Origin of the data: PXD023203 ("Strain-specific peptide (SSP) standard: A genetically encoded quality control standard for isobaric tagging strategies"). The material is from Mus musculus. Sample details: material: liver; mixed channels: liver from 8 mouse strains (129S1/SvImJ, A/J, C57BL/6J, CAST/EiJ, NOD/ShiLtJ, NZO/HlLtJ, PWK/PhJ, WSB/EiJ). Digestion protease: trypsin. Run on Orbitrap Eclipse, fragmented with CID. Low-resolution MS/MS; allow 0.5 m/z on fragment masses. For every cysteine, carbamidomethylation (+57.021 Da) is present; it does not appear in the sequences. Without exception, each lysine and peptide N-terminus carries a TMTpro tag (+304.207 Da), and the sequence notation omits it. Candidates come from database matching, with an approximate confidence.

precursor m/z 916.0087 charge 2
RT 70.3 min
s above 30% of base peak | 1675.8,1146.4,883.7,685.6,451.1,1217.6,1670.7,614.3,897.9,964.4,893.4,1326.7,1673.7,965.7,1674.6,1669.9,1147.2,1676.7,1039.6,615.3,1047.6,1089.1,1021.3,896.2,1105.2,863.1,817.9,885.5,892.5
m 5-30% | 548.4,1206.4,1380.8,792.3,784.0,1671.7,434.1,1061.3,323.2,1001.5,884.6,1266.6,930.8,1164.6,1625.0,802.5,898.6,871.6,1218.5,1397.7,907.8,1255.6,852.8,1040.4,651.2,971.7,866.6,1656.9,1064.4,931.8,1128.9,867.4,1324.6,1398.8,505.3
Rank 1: EAAENS[+27.9949]LVAYK (0.85)
PTMs: formylation on S6
Chemical formula: C69[13C]14H133N15[15N]4O26
Calculated monoisotopic mass: 1830.0020 Da
Precursor error: +0.4 ppm
Share of listed intensity explained: 32%
Protein: 14-3-3 protein epsilon (Ywhae, P62259)
Protein positions: 143-153
Precursor neutral mass: 1830.003 Da
Order not fixed by the main ion series: E4-L7
Annotated peaks:
434.1	b1
451.1	y1
505.3	b2
548.4	a3
614.3	y2
685.6	y3
907.8	p-NH3^2
1047.6	b7
1146.4	b8
1147.2	b8+i
1217.6	b9
1218.5	b9+i
1255.6	y8
1326.7	y9
1380.8	b10
1397.7	y10
1398.8	y10+i